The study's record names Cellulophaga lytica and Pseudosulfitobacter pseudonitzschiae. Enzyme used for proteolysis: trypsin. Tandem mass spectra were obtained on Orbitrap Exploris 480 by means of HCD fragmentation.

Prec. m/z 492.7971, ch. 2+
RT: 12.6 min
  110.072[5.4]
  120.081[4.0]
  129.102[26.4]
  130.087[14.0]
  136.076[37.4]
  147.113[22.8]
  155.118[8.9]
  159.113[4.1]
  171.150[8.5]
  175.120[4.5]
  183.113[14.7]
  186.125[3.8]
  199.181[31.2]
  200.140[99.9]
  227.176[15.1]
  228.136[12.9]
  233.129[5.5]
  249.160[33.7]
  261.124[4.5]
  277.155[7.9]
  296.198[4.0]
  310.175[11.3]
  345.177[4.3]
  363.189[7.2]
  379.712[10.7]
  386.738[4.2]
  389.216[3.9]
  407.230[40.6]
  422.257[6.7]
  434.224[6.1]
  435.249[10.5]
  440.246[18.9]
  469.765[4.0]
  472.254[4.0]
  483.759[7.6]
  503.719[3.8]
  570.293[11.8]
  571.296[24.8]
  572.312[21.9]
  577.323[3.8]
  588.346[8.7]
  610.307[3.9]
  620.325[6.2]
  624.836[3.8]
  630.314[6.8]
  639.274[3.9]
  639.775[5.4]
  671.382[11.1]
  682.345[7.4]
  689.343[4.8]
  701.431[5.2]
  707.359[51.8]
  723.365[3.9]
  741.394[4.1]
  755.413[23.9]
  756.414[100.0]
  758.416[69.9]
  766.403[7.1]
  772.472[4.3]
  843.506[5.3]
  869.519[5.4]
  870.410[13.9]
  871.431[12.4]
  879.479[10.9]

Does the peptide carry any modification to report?
None to report.

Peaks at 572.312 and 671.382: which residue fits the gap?
The match is valine (V): gap 99.070, residue mass 99.068.

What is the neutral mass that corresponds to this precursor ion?
In daltons, 983.580, from (m/z − 1.00728) × 2.

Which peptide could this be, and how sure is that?
* IISVGPDRK (0.99)

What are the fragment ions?
129.102  y1-H2O+
130.087  y1-NH3+
147.113  y1+
199.181  a2+
227.176  b2+
296.198  b3-H2O+
379.712  y7++
572.312  y5+
671.382  y6+
741.394  y7-NH3+
758.416  y7+
Likely interfering peptide: AAAALGLKDR, 2+, precursor 493.29. Ions: y1+ 175.120, y5+ 588.346, y6+ 701.431, y7+ 772.472, y8+ 843.506